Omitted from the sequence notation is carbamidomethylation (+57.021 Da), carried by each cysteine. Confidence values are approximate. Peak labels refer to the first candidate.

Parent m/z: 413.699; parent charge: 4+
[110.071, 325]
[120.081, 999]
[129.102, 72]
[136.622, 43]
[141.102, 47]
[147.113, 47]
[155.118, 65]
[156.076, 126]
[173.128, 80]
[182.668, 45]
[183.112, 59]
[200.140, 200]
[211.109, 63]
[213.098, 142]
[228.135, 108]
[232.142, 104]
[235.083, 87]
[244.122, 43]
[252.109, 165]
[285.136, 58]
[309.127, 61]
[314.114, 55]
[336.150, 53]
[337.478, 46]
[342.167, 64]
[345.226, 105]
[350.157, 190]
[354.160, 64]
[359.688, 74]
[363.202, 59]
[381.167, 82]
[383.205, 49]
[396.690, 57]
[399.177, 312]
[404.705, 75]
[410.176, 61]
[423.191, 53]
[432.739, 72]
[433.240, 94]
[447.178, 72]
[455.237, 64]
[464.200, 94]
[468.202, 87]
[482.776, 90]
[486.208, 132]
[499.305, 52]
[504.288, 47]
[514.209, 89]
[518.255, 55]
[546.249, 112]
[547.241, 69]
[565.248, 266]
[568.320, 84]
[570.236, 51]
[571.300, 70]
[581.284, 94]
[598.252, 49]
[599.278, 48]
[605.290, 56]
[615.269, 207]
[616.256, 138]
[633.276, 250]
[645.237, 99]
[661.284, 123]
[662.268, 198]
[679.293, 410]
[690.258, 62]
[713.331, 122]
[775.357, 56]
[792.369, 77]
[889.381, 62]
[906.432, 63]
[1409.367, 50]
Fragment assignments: y1 = 156.076; y2 = 213.098; y3 = 350.157; y4 = 464.200; y5 = 565.248; y6 = 679.293; y7 = 792.369; y7++ = 396.690; b3 = 399.177; b4 = 546.249; b5 = 633.276; y4-NH3 = 447.178; y5-H2O = 547.241; y6-H2O = 661.284; y6-NH3 = 662.268; y7-NH3 = 775.357; y8-NH3 = 889.381; b3-H2O = 381.167; b5-H2O = 615.269; b5-NH3 = 616.256; a4 = 518.255; internal LN-CO = 200.140; internal LN = 228.135; internal NH = 252.109; internal HF = 285.136; internal TNHG = 410.176; internal NHFS = 486.208; immonium H = 110.071; immonium F = 120.081
Top candidate: FNHFSLNLNTNHGH
Conf.: high, 99%
Runners-up: none found
Modified residues: none
Theoretical neutral mass: 1650.7651 Da
Explained intensity: 64%
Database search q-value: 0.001
Neutral mass: 1650.767 Da
Peptide ends: one end was not made by the enzyme
Residues whose order the peaks leave open: F1-H3, L6-N7

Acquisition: The sample was prepared from Rattus norvegicus. The protease here was trypsin. Setup: Orbitrap Exploris 480, HCD.